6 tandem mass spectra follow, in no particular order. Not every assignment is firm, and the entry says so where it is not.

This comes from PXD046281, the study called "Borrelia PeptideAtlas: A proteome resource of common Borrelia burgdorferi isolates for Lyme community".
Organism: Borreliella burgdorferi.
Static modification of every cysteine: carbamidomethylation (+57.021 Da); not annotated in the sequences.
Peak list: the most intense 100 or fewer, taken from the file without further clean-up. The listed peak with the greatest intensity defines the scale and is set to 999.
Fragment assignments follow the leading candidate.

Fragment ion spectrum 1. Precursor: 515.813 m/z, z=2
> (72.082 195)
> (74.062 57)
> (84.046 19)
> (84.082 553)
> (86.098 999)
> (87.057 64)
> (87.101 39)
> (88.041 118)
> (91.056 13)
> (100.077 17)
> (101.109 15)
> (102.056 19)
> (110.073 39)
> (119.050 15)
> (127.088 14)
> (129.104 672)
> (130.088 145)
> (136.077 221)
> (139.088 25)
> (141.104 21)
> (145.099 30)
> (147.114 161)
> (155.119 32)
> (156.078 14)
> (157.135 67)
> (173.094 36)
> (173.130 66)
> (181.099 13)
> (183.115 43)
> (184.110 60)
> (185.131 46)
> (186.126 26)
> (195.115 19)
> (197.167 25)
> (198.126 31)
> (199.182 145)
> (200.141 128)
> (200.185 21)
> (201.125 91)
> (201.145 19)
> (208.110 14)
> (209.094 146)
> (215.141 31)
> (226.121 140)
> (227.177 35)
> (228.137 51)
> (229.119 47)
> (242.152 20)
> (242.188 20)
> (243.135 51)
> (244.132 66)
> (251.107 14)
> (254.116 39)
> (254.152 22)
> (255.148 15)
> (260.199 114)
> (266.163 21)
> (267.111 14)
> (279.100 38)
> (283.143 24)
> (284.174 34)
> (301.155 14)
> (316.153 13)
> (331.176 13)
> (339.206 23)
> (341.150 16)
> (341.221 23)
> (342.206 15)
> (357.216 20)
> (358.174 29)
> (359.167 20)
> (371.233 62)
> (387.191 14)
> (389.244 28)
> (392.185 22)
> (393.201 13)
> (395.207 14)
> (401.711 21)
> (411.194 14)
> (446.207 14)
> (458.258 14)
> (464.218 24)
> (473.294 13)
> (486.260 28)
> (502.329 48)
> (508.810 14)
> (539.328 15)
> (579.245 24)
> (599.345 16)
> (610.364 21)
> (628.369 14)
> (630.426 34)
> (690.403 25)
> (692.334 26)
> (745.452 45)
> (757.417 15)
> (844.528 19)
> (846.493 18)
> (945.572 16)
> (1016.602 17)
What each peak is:
- imm(T), 74.06
- imm(K-NH3), 84.08
- imm(L/I), 86.10
- imm(N), 87.06
- imm(L/I) isotope, 87.10
- imm(K), 101.11
- y1-H2O, 129.10
- y1-NH3, 130.09
- y1, 147.11
- b2, 215.14
- y2-NH3, 244.13
- int. N[Deamidated]KI, 357.22
- y3-H2O, 371.23
- y3, 389.24
- y4, 502.33
- y5, 630.43
- y6, 745.45
Likeliest peptide: ITAN[Deamidated]KIKNK
Confidence in the match: almost certain, 99%
Intensity explained: 50%

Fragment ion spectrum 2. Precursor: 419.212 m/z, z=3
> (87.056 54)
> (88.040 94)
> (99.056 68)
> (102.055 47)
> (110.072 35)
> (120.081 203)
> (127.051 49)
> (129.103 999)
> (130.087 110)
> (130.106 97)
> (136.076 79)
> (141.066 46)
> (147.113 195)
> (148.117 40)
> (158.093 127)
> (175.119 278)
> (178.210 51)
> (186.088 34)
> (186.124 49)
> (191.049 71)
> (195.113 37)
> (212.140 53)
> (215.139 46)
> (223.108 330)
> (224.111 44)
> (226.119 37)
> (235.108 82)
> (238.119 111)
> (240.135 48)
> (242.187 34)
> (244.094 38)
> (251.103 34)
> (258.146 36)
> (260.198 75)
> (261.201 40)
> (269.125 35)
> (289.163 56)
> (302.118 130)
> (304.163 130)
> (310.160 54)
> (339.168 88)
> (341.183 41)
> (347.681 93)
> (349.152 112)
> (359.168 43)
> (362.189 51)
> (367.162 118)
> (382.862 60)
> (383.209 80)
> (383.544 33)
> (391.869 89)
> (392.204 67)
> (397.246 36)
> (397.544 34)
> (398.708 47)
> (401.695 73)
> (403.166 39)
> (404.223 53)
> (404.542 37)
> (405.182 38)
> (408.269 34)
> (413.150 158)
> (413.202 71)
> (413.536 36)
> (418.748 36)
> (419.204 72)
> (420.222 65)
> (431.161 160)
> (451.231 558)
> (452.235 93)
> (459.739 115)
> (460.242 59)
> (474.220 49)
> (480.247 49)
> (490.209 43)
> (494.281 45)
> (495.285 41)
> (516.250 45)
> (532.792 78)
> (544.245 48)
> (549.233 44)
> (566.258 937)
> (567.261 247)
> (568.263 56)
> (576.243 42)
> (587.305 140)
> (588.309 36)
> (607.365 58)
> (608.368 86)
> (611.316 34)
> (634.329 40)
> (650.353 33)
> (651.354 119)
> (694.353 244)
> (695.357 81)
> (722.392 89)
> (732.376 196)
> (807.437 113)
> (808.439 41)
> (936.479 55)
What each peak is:
- imm(D), 88.04
- imm(E), 102.06
- imm(F), 120.08
- y1-NH3, 158.09
- y1, 175.12
- y3²⁺, 226.12
- y2, 304.16
- y5-NH3²⁺, 339.17
- y5²⁺, 347.68
- y6²⁺, 404.22
- y3, 451.23
- y3 isotope, 452.24
- y7-H2O²⁺, 459.74
- y7-H2O²⁺ isotope, 460.24
- y8²⁺, 532.79
- y4-NH3, 549.23
- y4, 566.26
- y4 isotope, 567.26
- y4 2nd isotope, 568.26
- y5, 694.35
- y5 isotope, 695.36
- y6, 807.44
- y6 isotope, 808.44
- y7, 936.48
Likeliest peptide: [Acetyl]-M[Oxidation]KEIKDFER with an M+2 precursor
Confidence in the match: highly likely, 90%
Intensity explained: 39%

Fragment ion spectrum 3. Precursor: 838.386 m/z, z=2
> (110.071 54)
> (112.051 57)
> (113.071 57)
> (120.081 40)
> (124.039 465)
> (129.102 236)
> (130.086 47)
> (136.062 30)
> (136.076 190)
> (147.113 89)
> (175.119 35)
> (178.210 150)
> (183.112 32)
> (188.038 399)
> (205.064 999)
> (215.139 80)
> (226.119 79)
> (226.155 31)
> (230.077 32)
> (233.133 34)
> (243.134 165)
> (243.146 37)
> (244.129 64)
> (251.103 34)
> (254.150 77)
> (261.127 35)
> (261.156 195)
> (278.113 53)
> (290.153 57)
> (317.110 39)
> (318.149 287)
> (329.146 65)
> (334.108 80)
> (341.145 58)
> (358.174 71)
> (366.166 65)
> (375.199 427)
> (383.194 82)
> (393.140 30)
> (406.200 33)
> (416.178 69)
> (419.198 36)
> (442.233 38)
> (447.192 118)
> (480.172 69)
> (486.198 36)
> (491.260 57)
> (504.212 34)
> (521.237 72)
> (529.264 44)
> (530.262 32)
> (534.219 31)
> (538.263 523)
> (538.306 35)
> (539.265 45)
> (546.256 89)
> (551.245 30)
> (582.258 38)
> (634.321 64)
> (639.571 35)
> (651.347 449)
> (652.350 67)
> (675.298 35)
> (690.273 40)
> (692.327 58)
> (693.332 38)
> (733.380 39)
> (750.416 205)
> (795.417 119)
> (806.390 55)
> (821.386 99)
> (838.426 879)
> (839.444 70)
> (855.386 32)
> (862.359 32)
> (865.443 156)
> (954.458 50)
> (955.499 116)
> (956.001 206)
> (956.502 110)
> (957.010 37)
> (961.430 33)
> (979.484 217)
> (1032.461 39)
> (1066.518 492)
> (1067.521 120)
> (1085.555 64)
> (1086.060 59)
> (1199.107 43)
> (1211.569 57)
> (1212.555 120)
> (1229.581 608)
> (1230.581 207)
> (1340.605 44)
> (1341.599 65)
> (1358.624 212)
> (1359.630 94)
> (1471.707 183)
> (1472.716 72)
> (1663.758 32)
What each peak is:
- y1-H2O, 129.10
- y1-NH3, 130.09
- imm(Y), 136.08
- y1, 147.11
- b2, 205.06
- int. LE-CO, 215.14
- int. ND, 230.08
- int. M[Oxidation]L-CO, 233.13
- int. LE, 243.13
- y2-H2O, 243.15
- y2-NH3, 244.13
- int. YS, 251.10
- b3-CH4SO, 254.15
- int. M[Oxidation]L, 261.13
- y2, 261.16
- int. YN, 278.11
- a3, 290.15
- int. SND, 317.11
- b3, 318.15
- int. NDV, 329.15
- y3-NH3, 358.17
- y3, 375.20
- b4-CH4SO, 383.19
- int. LEY, 406.20
- int. SNDV, 416.18
- a4, 419.20
- int. NDVL, 442.23
- b4, 447.19
- int. YSND, 480.17
- y4-NH3, 521.24
- y4, 538.26
- y4 isotope, 539.27
- b5-CH4SO, 546.26
- y5-NH3, 634.32
- y5, 651.35
- y5 isotope, 652.35
- y6, 750.42
- prec-CH4SO²⁺, 806.39
- b8-CH4SO, 862.36
- y7, 865.44
- b9-CH4SO, 961.43
- y8, 979.48
- y9, 1066.52
- y9 isotope, 1067.52
- y10-H2O, 1211.57
- y10-NH3, 1212.56
- y10, 1229.58
- y10 isotope, 1230.58
- y11-H2O, 1340.61
- y11-NH3, 1341.60
- y11, 1358.62
- y11 isotope, 1359.63
- y12, 1471.71
- y12 isotope, 1472.72
Likeliest peptide: GM[Oxidation]LEYSNDVLYNNK
Confidence in the match: almost certain, 99%
Intensity explained: 66%

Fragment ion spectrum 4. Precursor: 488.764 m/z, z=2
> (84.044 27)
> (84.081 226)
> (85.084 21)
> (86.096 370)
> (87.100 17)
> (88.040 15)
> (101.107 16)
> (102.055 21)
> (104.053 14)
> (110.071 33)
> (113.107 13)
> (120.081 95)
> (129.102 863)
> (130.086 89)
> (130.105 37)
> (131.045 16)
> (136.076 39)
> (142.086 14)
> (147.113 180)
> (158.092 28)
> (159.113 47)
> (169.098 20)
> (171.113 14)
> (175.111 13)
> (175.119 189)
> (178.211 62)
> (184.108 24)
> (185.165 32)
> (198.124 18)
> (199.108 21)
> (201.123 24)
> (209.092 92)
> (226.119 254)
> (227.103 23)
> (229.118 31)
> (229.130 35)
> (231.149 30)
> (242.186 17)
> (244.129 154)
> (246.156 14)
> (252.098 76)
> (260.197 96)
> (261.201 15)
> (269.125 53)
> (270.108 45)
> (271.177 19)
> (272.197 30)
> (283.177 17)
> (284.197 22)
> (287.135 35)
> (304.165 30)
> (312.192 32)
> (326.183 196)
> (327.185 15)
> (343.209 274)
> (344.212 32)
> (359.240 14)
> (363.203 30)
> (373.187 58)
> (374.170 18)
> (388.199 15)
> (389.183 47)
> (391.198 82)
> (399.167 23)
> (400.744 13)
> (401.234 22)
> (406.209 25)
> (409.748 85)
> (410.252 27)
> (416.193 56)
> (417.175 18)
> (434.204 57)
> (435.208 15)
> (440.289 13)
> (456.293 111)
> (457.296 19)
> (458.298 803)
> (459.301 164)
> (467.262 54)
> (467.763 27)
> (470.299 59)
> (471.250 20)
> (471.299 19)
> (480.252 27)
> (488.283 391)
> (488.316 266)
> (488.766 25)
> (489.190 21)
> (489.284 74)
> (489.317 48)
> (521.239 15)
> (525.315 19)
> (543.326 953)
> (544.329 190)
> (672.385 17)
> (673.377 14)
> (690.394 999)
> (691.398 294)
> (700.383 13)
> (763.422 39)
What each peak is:
- imm(K-NH3), 84.08
- imm(K-NH3) isotope, 85.08
- imm(L/I), 86.10
- imm(L/I) isotope, 87.10
- imm(D), 88.04
- imm(K), 101.11
- imm(F), 120.08
- y1-NH3, 158.09
- int. PA, 169.10
- y1, 175.12
- int. SI, 201.12
- y2-NH3, 229.13
- y2, 246.16
- y3-NH3, 326.18
- y3-NH3 isotope, 327.19
- y3, 343.21
- y3 isotope, 344.21
- int. KFS, 363.20
- y7-H2O²⁺, 400.74
- y7-NH3²⁺, 401.23
- y7²⁺, 409.75
- y7²⁺ isotope, 410.25
- y4, 456.29
- y4 isotope, 457.30
- y5-H2O, 525.32
- y5, 543.33
- y5 isotope, 544.33
- y6-H2O, 672.39
- y6, 690.39
- y6 isotope, 691.40
Likeliest peptide: [Acetyl]-DKFSIPAR with an M+1 precursor
Confidence in the match: highly likely, 90%
Intensity explained: 46%

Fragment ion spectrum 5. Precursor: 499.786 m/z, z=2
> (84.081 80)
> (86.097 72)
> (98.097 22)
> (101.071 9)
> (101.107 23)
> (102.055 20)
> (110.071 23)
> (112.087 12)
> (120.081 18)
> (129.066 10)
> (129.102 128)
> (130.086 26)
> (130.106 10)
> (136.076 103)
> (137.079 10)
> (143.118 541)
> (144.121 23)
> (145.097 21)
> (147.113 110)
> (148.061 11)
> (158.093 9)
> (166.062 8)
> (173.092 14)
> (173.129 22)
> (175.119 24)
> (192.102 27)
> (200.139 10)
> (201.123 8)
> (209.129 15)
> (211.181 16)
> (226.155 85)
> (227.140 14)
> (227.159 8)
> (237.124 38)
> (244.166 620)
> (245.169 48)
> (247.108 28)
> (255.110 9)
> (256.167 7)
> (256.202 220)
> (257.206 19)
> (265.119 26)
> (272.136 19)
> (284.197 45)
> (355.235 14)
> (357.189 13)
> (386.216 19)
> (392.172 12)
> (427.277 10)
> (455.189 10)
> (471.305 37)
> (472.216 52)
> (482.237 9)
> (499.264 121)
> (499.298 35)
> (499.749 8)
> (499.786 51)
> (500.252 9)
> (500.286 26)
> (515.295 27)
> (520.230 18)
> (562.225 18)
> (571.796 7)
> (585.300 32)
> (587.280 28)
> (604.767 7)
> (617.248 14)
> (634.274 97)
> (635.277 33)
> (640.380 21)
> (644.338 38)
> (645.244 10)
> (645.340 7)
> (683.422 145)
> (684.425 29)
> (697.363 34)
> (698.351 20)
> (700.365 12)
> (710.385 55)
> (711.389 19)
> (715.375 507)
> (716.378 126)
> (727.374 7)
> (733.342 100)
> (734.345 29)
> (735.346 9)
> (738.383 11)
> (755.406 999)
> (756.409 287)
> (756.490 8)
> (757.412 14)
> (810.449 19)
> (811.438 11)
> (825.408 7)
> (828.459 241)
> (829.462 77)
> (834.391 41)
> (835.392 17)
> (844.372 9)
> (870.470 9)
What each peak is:
- imm(K-NH3), 84.08
- imm(L/I), 86.10
- imm(K), 101.11
- imm(E), 102.06
- a1, 143.12
- a1 isotope, 144.12
- y2-H2O, 226.16
- y2-NH3, 227.14
- y2-H2O isotope, 227.16
- y4²⁺, 237.12
- y2, 244.17
- y2 isotope, 245.17
- a2, 256.20
- a2 isotope, 257.21
- b2, 284.20
- int. ELNN[Deamidated], 472.22
- prec²⁺, 499.79
- prec²⁺ isotope, 500.29
- b5, 640.38
- y6-H2O, 697.36
- y6-NH3, 698.35
- y6, 715.38
- y6 isotope, 716.38
- b6-NH3, 738.38
- b6, 755.41
- b6 isotope, 756.41
- b6 2nd isotope, 757.41
- y7-H2O, 810.45
- y7-NH3, 811.44
- y7, 828.46
- y7 isotope, 829.46
Likeliest peptide: [Acetyl]-KLELNN[Deamidated]KP
Confidence in the match: highly likely, 90%
Intensity explained: 70%

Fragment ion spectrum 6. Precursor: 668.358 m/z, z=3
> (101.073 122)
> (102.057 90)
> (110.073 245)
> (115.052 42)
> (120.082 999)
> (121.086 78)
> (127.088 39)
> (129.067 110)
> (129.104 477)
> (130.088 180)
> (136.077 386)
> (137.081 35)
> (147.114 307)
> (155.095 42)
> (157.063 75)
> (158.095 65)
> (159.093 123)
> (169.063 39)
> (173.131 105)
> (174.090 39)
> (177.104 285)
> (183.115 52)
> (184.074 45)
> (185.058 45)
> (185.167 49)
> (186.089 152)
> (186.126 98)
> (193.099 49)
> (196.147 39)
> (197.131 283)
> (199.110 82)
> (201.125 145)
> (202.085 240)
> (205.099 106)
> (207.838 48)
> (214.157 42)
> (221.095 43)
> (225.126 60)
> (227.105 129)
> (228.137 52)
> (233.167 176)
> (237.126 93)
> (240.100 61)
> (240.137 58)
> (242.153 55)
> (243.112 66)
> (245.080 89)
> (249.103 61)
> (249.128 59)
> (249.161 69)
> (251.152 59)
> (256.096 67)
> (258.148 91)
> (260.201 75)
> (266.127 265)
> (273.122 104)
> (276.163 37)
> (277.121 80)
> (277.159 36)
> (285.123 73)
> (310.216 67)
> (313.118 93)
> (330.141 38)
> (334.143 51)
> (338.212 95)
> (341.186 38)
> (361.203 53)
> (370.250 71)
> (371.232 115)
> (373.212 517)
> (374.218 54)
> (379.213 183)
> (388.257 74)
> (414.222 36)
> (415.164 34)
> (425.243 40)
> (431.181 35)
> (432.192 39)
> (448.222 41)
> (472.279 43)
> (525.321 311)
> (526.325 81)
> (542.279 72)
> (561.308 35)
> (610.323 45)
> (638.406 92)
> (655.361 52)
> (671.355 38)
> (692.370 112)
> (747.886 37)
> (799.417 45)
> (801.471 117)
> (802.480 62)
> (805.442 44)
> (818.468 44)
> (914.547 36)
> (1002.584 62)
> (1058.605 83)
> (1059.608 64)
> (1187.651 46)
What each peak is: no ion series assigned
Likeliest peptide: none found